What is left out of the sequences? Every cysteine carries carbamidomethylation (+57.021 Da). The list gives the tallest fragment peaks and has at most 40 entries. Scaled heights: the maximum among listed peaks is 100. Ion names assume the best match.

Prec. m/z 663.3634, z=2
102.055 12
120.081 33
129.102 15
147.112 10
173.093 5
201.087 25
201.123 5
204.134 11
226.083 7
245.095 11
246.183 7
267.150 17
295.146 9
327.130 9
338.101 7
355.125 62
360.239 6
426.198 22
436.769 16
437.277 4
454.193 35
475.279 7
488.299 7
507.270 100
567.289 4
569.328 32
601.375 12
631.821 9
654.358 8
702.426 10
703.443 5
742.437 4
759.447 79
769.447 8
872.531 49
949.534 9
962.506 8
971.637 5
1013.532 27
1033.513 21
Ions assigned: 102.055 (E immonium), 129.102 (y1-H2O), 147.112 (y1), 204.134 (y2), 226.083 (b2), 327.130 (a3), 338.101 (b3-NH3), 355.125 (b3), 360.239 (y3), 426.198 (a4), 436.769 (y8++), 454.193 (b4), 488.299 (y4), 601.375 (y5), 654.358 (prec-H2O++), 702.426 (y6), 759.447 (y7), 872.531 (y8)
First choice: (-17.03)-QNEVLGTLQRGK
Match probability: 99%
Formula: C56H96N18O19
Theoretical neutral mass: 1324.7099 Da

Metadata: Organism: Homo sapiens. Ion dissociation was performed by HCD.